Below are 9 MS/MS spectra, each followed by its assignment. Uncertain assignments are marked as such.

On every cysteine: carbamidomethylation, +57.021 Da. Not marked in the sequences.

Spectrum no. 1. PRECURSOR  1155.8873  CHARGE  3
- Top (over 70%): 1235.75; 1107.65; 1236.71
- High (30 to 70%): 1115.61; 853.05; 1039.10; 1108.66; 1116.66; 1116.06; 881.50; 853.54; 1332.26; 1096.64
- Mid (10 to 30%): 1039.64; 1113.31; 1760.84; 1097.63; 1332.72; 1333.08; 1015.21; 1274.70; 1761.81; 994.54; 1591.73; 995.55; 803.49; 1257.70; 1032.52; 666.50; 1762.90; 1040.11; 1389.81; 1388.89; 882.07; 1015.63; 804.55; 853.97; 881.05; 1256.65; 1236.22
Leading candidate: SEYTVREELKPSGLDGISDDQ(deam)INDHWGLYK
P(correct): 60%
Runners-up: SEYTVREELKPSGLDGISDDQIN(deam)DHWGLYK (10%); SEYTVREELKPSGLDGISDDQINDHWGLYK isolated at M+1 (10%)
Fragment ions under the best match:
y5+ 666.50
y6+ 803.49
y8+ 1032.52
y10+ 1274.70
y11+ 1389.81
y13+ 1591.73
y20++ 1116.06
b8+ 994.54
b9+ 1107.65
b10+ 1235.75
b11+ 1332.72
b15++ 853.05
b19++ 1039.10
b20++ 1096.64
b24++ 1332.26
y10-H2O+ 1256.65
y10-NH3+ 1257.70
y15++ or b16++ 881.50
y18-H2O++ or b27+++ 1015.21
b9+ M+1 1108.66

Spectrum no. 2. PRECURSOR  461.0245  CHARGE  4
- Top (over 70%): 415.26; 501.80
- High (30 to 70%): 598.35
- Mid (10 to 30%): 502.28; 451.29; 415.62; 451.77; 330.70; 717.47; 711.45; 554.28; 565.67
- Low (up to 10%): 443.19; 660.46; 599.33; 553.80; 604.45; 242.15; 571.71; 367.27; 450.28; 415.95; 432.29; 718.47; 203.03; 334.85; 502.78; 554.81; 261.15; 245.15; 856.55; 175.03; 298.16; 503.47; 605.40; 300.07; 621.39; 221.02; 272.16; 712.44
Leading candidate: (carb)-VRALDLKPGDRVLFAK
P(correct): 35%
Fragment ions:
y6++ 367.27
y9++ 501.80
y11+++ 415.26
b4++ 242.15
b5+ 598.35
b6+ 711.45
y10++ or b15+++ 565.67
b5+ M+1 599.33
b6+ M+1 712.44

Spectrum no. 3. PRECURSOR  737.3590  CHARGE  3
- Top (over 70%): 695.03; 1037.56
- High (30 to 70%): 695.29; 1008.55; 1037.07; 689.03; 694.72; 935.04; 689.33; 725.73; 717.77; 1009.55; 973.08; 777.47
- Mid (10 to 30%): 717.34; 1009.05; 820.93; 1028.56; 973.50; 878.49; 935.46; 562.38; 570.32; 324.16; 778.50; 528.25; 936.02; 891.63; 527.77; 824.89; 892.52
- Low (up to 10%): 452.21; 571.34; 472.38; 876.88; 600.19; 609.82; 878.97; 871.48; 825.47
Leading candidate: HGFIDRAEQ(deam)YTNSQGTTRK
P(correct): 75%
Runners-up: HGFIDRAEQYTN(deam)SQGTTRK (15%)
These differ only in where the modification sits.
Fragment ions under the best match:
y5+ 562.38
y7+ 777.47
y8+ 891.63
y14++ 820.93
y15++ 878.49
y16++ 935.04
y17++ 1008.55
y18++ 1037.07
b5+ 570.32
b9++ 528.25
b10++ 609.82
b12++ 717.77
b14++ 824.89
b18+++ 689.03
b3-H2O+ 324.16
b5+ M+1 571.34
y7+ M+1 778.50

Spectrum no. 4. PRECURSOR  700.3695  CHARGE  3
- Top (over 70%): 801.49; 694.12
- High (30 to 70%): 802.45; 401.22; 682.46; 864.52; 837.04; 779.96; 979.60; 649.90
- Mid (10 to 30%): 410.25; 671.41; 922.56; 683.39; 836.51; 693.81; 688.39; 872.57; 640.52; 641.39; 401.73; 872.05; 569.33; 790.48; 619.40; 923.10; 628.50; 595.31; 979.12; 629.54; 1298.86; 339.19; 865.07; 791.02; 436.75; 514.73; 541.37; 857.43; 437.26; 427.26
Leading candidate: (carb)-VITALSMLQAQVPQWQDK
P(correct): 90%
Mods: carbamylation on the N-terminus; Monoisotopic mass: 2098.0881 Da; Explained intensity: 45%
Fragment ions:
y6+ 801.49
y6++ 401.22
y8++ 514.73
y13++ 779.96
y14++ 836.51
y15++ 872.05
y16++ 922.56
y17++ 979.12
b5+ 541.37
b6+ 628.50
b8+ 872.57
b12+ 1298.86
b12++ 649.90
b3-H2O+ 339.19
b4-H2O+ 410.25
y6+ M+1 802.45

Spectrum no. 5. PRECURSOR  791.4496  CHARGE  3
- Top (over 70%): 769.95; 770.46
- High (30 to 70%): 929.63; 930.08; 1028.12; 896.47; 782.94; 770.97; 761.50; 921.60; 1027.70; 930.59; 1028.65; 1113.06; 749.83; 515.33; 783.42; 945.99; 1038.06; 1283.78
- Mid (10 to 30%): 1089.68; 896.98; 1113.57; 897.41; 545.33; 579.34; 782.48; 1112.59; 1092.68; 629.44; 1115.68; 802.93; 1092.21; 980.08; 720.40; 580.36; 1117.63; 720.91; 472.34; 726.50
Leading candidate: (carb)-VAAKPTPAPAPAPAPAPAPIAPVEK
P(correct): 30%
Fragment ions:
y4+ 472.34
y9+ 921.60
y11+ 1089.68
y11++ 545.33
y13++ 629.44
y23+++ 720.91
b14+ 1283.78
b16++ 726.50
b24++ 1113.57
b8-H2O+ 761.50
b12+ or y24++ 1115.68

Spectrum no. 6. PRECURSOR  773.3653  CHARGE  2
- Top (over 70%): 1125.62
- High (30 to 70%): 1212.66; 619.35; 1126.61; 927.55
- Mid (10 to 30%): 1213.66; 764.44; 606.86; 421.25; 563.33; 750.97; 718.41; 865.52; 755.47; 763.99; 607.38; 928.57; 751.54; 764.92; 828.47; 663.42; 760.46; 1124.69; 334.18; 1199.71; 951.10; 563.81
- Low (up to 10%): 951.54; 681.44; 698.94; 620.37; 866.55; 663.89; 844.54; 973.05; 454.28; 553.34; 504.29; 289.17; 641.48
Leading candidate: GYISPYFVN(deam)NQDK
P(correct): 70%
Runners-up: GYISPYFVNNQ(deam)DK (15%); GYISPYFVNN(deam)QDK (10%)
These differ only in where the modification sits.
Fragment ions under the best match:
y4+ 504.29
y5+ 619.35
y6+ 718.41
y7+ 865.52
y9+ 1125.62
y9++ 563.33
y10+ 1212.66
y10++ 606.86
b3+ 334.18
b4+ 421.25
b6+ 681.44
b7+ 828.47
b8+ 927.55
b6-H2O+ or y11++ 663.42
precursor-H2O++ 764.44
y5+ M+1 620.37
y7+ M+1 866.55
b8+ M+1 928.57
y9+ M+1 1126.61
y10+ M+1 1213.66

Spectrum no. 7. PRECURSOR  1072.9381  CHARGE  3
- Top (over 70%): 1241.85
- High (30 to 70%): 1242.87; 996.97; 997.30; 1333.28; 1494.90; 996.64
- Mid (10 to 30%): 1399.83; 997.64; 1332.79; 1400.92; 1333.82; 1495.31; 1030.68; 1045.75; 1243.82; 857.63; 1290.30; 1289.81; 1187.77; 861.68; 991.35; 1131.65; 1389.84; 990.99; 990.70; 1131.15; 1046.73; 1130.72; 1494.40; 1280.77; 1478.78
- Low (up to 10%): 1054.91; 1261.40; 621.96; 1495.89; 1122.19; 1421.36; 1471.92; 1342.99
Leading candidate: KVPLISGFIEPDVFAMAGTPVAIYNPVLKK isolated at M+2
P(correct): 65%
Runners-up: KVPLISGFIEPDVFAMAGTPVAIYN(deam)PVLKK isolated at M+1 (20%)
The 1 Da shift has two readings: isotope or deamidation.
Fragment ions under the best match:
y7+ 861.68
y9+ 1045.75
y11+ 1241.85
y12+ 1342.99
y13+ 1399.83
y21++ 1130.72
y25++ 1332.79
y28++ 1494.40
y28+++ 996.97
y9+ M+1 1046.73
y11+ M+1 1242.87
y13+ M+1 1400.92

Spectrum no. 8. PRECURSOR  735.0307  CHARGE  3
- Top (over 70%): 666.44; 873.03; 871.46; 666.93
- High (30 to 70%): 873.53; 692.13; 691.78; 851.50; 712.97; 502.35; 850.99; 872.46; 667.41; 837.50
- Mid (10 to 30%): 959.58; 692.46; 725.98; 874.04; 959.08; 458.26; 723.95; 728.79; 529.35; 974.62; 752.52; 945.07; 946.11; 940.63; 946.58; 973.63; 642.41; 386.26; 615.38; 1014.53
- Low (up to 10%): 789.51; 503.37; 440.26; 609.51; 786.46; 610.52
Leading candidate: ERGDGAAVDAMRAALSEVPMR isolated at M+1
P(correct): 90%
Mods: none; Monoisotopic mass: 2201.0681 Da; Explained intensity: 49%
Fragment ions:
y4+ 502.35
y9+ 973.63
y12++ 666.44
y13++ 723.95
y17++ 873.03
y19++ 959.08
y20+++ 692.13
b4+ 458.26
b9+ 871.46
b12++ 615.38
b16++ 786.46
b17++ 850.99
b20++ 1014.53
y3-NH3+ 386.26
b4-H2O+ 440.26
precursor-H2O+++ 728.79
y4+ M+1 503.37
b9+ M+1 872.46

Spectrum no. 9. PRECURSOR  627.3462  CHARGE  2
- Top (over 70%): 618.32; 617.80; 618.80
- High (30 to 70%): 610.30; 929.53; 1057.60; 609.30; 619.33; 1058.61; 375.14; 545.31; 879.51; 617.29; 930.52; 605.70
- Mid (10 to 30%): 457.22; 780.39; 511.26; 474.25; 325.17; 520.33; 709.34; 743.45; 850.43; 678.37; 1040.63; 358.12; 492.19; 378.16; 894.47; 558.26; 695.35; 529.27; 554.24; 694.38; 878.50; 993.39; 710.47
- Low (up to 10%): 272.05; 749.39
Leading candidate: PVQGEVVAVGNGK
P(correct): 99%
Mods: none; Monoisotopic mass: 1252.6776 Da; Explained intensity: 54%
Fragment ions:
y4+ 375.14
y5+ 474.25
y6+ 545.31
y8+ 743.45
y10+ 929.53
y11+ 1057.60
y11++ 529.27
b3+ 325.17
b5+ 511.26
b6+ 610.30
b7+ 709.34
b8+ 780.39
b9+ 879.51
y4-NH3+ 358.12
y5-NH3+ 457.22
y11-H2O++ 520.33
precursor-H2O++ 618.32
b7+ M+1 710.47
y10+ M+1 930.52

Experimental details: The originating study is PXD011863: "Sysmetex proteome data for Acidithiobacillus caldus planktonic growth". The sample was obtained from Acidithiobacillus caldus. Protease for the digest: trypsin. Note that the instrument was LTQ Orbitrap Elite. Fragment tolerance: 0.5 m/z.